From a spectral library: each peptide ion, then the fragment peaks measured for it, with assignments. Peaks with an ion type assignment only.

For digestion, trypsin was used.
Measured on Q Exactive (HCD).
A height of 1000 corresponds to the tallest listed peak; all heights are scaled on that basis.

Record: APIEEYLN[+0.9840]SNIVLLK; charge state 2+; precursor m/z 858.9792
129.10 (416) y1-H2O
130.09 (140) y1-NH3
136.08 (395) Y immonium
141.10 (555) a2
147.11 (393) y1
169.10 (1000) b2
183.15 (543) internal PI-CO
185.17 (125) internal IV-CO
211.14 (341) internal PI
213.16 (103) internal IV
215.14 (114) internal IE-CO
243.13 (112) internal IE
260.20 (268) y2
264.17 (146) b3-H2O
282.18 (277) b3
340.19 (372) internal PIE
373.28 (299) y3
383.23 (142) a4
411.22 (393) b4
422.15 (122) internal EEY
430.19 (144) internal LN[+0.9840]SN
469.23 (315) internal PIEE
472.35 (300) y4
540.27 (295) b5
632.29 (160) internal PIEEY
675.33 (146) a6
703.33 (212) b6
786.51 (365) y7
901.54 (735) y8
1014.63 (323) y9
1132.51 (102) b10
1177.68 (274) y10
1306.71 (179) y11
1435.75 (161) y12
1436.76 (172) y12 13C
1548.84 (128) y13
Confidence: 98%

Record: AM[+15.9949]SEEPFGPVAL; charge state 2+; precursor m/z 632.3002
120.08 (272) F immonium
132.10 (737) y1
155.08 (453) b2-CH4SO
203.14 (899) y2
219.08 (448) b2
254.15 (344) internal GPV
288.10 (92) b3-H2O
302.15 (170) internal PFG
306.11 (88) b3
325.19 (267) internal GPVA
346.12 (230) internal SEE
399.26 (204) y4
417.15 (131) b4-H2O
435.16 (158) b4
456.28 (225) y5
493.16 (107) internal M[+15.9949]SEE
498.27 (429) internal PFGPV
500.20 (94) b5-CH4SO
546.19 (102) b5-H2O
564.20 (232) b5
569.31 (328) internal PFGPVA
661.26 (127) b6
700.40 (431) y7
744.33 (83) b7-CH4SO
790.30 (125) b7-H2O
808.31 (202) b7
847.33 (248) b8-H2O
865.34 (1000) b8
Confidence: 99%